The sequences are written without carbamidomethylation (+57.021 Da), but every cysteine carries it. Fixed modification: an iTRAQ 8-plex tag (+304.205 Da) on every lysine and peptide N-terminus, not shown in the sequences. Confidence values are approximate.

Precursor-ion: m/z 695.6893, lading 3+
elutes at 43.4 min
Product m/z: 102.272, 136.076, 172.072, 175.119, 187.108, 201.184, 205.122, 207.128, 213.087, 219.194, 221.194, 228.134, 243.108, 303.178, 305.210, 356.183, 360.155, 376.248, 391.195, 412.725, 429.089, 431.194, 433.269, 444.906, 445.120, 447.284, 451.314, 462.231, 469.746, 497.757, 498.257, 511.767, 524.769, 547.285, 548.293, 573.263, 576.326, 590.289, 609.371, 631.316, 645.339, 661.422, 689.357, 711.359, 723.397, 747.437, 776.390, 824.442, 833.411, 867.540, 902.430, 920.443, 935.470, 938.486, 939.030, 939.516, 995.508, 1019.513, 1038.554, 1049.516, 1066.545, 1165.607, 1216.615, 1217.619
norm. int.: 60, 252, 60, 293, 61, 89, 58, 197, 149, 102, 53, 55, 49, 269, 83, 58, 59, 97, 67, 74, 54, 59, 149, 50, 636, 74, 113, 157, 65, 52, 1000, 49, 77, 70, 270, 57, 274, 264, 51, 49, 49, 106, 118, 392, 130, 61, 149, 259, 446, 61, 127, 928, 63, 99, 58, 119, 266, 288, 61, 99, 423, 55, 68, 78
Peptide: QDYLNGAVSGSVQATDR
Match probability: 99%
Mods: only the fixed ones; Formula: C80[13C]7H141N26[15N]O32; Monoisotopic mass: 2084.0441 Da; Precursor error: +0.9 ppm; Explained intensity: 54%; Bonds covered: 15 of 16; Measured neutral mass: 2084.046 Da; Order not shown by the fragments: T15-D16
Ions assigned:
136.076	imm(Y)
172.072	internal NG
175.119	y1
187.108	internal VS
228.134	internal LN
243.108	internal NGA
305.210	cleaved tag
391.195	y3
433.269	b1
462.231	y4
548.293	b2
573.263	y5-NH3
590.289	y5
631.316	y13²⁺
689.357	y6
711.359	b3
776.390	y7
824.442	b4
833.411	y8
902.430	y9-H2O
920.443	y9
938.486	b5
995.508	b6
1019.513	y10
1038.554	a7
1049.516	b7-NH3
1066.545	b7
1165.607	b8

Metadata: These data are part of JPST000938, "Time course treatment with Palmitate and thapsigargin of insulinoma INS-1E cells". The sample under study is from Rattus rattus. Peptides were produced with trypsin as the protease. These are HCD spectra acquired on LTQ Orbitrap Velos.